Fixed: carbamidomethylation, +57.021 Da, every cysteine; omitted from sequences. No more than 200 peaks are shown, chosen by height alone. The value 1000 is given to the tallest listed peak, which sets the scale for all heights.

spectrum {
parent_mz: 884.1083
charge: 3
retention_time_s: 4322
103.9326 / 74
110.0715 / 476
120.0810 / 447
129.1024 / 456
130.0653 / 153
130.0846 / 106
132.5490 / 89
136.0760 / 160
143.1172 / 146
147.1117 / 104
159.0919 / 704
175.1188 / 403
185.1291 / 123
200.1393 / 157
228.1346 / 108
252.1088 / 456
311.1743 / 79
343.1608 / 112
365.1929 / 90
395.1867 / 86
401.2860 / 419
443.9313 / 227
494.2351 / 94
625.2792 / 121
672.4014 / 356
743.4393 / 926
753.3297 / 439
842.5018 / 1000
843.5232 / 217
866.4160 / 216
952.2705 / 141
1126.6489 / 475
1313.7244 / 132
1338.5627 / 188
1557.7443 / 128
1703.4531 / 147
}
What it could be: {"HNIEMQIGGDDQWGNIVAGVDLIR": "confident, 99%"}
PTMs: none; Molecular formula: C114H180N34O37S; Precursor error: +2.3 ppm; Matched intensity: 69%; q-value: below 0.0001
Fragment matches:
ion	m/z
y1	175.1188
y3	401.2860
y6	672.4014
y7	743.4393
y8	842.5018
y11	1126.6489
b2	252.1088
b3	365.1929
b4	494.2351
b5	625.2792
b6	753.3297
b7	866.4160
b12	1338.5627
internal NI-CO	200.1393
internal NI	228.1346
internal IGGD	343.1608
imm H	110.0715
imm W	159.0919

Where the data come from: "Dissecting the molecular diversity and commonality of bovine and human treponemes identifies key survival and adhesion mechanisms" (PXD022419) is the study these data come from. The protease used was trypsin. The instrument was Q Exactive.